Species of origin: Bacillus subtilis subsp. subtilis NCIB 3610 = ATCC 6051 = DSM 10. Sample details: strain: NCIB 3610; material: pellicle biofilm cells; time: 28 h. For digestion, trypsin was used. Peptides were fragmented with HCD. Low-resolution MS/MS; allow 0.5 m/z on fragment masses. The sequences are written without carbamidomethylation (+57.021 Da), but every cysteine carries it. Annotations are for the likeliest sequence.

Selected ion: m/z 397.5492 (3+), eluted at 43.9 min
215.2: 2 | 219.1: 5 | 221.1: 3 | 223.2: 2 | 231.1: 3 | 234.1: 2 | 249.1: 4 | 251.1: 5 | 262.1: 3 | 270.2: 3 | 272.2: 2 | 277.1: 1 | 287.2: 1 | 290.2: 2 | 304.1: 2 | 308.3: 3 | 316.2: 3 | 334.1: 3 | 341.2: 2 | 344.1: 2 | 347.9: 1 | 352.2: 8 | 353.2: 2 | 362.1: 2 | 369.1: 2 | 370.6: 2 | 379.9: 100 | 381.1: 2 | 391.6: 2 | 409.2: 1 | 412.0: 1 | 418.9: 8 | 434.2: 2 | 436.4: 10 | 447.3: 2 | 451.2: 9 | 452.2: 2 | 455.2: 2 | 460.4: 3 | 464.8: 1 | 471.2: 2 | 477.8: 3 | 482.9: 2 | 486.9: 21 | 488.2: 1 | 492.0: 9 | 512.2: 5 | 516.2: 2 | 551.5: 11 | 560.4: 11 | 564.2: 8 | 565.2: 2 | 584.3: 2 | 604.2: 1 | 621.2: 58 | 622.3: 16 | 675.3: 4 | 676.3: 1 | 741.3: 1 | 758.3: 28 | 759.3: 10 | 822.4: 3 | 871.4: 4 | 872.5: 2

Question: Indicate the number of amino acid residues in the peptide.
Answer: 10 residues long.

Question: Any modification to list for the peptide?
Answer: None.

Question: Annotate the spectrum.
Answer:
| m/z | ion |
|---|---|
| 379.9 | y6++ |
| 621.2 | y5 |
| 758.3 | y6 |
| 486.9 | y8++ |
| 622.3 | y5 M+1 |
| 560.4 | y9++ |
| 551.5 | y9-H2O++ |
| 436.4 | y7++ |
| 759.3 | y6 M+1 |
| 451.2 | y3 |
| 564.2 | y4 |
| 219.1 | b2 |
| 871.4 | y7 |
| 304.1 | y2 |
| 565.2 | y4 M+1 |
| 452.2 | y3 M+1 |
| 872.5 | y7 M+1 |

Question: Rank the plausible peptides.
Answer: AFTLHGLFER
How sure: 0.99